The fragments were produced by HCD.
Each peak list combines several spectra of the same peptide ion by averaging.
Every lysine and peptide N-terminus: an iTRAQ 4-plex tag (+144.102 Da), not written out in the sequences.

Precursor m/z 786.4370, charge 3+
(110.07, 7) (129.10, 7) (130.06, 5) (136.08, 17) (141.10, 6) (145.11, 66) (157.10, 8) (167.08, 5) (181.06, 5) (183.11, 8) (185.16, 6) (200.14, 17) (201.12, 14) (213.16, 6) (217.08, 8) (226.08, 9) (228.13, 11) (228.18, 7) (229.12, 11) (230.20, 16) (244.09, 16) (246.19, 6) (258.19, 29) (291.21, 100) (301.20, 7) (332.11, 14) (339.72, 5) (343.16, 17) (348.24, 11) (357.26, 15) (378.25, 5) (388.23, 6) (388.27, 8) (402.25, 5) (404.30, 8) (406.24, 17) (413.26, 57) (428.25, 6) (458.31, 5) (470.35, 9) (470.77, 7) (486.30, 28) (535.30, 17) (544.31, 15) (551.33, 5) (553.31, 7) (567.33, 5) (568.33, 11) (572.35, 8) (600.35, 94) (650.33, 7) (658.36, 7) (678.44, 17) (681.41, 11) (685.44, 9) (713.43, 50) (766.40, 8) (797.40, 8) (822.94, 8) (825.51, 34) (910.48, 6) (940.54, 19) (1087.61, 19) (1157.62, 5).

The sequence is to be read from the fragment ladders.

The 3+ precursor ion, m/z 786.4370, has neutral mass 2356.289 Da.

y series, read from the C-terminus, beginning at water plus a proton (19.018):
y1 291.21: +272.19 = K(+144.10)
y2 406.24: +115.03 = D
y3 678.44: +272.20 = K(+144.10)
y4 825.51: +147.07 = F
y5 940.54: +115.03 = D
y6 1087.61: +147.07 = F
Last y ion to MH+: 1269.69 = a stretch of undetermined residues

b series, read from the N-terminus, starting from a proton (1.007):
b1 258.19: +257.18 = L/I with the terminal +144.10
b2 357.26: +99.07 = V
b3 486.30: +129.04 = E
b4 600.35: +114.05 = N
b5 713.43: +113.08 = L/I
b 1157.62: +444.19 = a stretch of undetermined residues

b 1157.62 plus y 1087.61 differs from the neutral mass plus two protons by 113.07 = L/I

Result: LVENL{444.19}LFDFKDK, incomplete where a mass is shown. I and L are not distinguished.

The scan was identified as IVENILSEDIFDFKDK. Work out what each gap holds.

444.19 Da is LSED, whose residues add up to 444.186.
The peptide's calculated mass is 2356.289 Da.

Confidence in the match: confident, 99%
Assignments: 145.11 (whole tag), 183.11 (internal LS-H2O), 200.14 (internal NI-CO), 201.12 (internal LS), 217.08 (internal SE), 226.08 (internal EN-H2O), 228.13 (internal NI), 229.12 (internal VE), 230.20 (a1), 244.09 (internal EN), 258.19 (b1), 291.21 (y1), 332.11 (internal SED), 339.72 (y3^2), 343.16 (internal VEN), 357.26 (b2), 388.23 (y2-H2O), 406.24 (y2), 413.26 (y4^2), 428.25 (internal NILS), 458.31 (a3), 470.77 (y5^2), 486.30 (b3), 535.30 (y6-H2O^2), 544.31 (y6^2), 572.35 (a4), 600.35 (b4), 650.33 (internal DFKD), 658.36 (y8^2), 678.44 (y3), 685.44 (a5), 713.43 (b5), 766.40 (y10^2), 822.94 (y11^2), 825.51 (y4), 940.54 (y5), 1087.61 (y6), 1157.62 (b9)